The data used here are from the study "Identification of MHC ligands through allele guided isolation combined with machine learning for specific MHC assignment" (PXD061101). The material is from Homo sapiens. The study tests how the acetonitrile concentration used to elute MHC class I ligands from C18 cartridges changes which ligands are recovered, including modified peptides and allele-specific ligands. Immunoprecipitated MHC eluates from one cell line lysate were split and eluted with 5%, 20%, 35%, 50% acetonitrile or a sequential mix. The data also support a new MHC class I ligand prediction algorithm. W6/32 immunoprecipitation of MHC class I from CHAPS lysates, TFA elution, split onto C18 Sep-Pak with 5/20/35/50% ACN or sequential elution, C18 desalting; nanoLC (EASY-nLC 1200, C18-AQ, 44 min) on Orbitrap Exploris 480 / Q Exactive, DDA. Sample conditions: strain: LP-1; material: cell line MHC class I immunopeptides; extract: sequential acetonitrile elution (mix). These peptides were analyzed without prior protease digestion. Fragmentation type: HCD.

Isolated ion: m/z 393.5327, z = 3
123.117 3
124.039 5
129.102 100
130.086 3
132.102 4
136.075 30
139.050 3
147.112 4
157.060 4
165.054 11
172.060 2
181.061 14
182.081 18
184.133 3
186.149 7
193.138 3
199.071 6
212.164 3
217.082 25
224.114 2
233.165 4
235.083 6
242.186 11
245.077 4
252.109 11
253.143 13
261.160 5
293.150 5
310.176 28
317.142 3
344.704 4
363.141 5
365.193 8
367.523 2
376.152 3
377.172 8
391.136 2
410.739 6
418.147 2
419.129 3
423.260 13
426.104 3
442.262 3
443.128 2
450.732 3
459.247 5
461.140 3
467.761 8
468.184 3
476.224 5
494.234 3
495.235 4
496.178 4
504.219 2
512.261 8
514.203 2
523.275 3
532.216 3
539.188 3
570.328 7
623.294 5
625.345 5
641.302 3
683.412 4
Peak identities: y(1) 182.08, y(2) 310.18, y(3) 423.26, y(4) 570.33, y(5) 683.41, y(6)^2 410.74, y(7)^2 467.76, b(2) 245.08, b(4) 496.18, y(2)-17 293.15, y(7)-17^2 459.25, y(8)-18^2 523.28, a(2) 217.08, a(4) 468.18, int. NHL 365.19, int. ENHL 494.23, int. NHLF 512.26, imm Y 136.08
Interpretation: DENHLFIKY, near certain
Monoisotopic mass: 1177.5768 Da | Error: -0.4 ppm | Matched intensity: 37% | Bond coverage: 7 of 8 | From protein: DET1 homolog (DET1, Q7L5Y6) | Taxon: Homo sapiens | Precursor neutral mass: 1177.576 Da